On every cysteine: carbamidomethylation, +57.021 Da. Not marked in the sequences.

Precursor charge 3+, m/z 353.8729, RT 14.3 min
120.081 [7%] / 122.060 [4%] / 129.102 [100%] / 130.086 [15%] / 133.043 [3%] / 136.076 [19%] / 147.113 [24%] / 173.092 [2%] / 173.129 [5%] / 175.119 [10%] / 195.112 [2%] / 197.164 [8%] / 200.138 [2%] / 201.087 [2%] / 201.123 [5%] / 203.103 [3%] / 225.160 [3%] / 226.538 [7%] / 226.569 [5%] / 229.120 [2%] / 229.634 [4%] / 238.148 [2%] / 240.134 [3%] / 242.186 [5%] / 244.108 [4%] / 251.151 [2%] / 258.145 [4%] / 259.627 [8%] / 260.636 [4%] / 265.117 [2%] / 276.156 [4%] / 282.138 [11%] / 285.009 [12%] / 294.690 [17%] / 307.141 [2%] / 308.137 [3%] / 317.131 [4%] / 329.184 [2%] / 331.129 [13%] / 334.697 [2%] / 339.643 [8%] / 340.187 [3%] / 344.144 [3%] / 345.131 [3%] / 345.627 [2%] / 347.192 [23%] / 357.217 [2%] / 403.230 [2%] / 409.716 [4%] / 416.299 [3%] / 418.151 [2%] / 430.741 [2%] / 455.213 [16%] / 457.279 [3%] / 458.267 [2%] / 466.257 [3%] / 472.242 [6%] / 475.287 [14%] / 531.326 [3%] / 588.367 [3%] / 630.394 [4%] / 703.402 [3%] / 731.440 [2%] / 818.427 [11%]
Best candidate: KIDDLKAEK, 99%
Chemical formula: C46H82N12O16
Calculated mass: 1058.5972 Da
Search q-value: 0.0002
From protein: SLH domain-containing protein (CBS1_07150, A0AAE5XC89)
Observed mass: 1058.597 Da
Peak assignments: y1 at 147.11 | y2 at 276.16 | y3 at 347.19 | y4 at 475.29 | y4²⁺ at 238.15 | y5 at 588.37 | y5²⁺ at 294.69 | y6 at 703.40 | y7 at 818.43 | y7²⁺ at 409.72 | y8²⁺ at 466.26 | b2 at 242.19 | b3 at 357.22 | b4 at 472.24 | y1-H2O at 129.10 | y1-NH3 at 130.09 | y2-H2O at 258.15 | y3-H2O at 329.18 | y4-H2O at 457.28 | y4-NH3²⁺ at 229.63 | b2-NH3 at 225.16 | b3-NH3 at 340.19 | b4-NH3 at 455.21 | int(IDD) at 344.14

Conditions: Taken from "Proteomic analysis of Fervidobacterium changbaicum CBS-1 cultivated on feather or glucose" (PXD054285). The sample under study is from Fervidobacterium changbaicum. Recorded for this sample: strain: CBS-1; genome: CP026721. The proteins had been digested by trypsin. The peptides were measured on Orbitrap Exploris 480.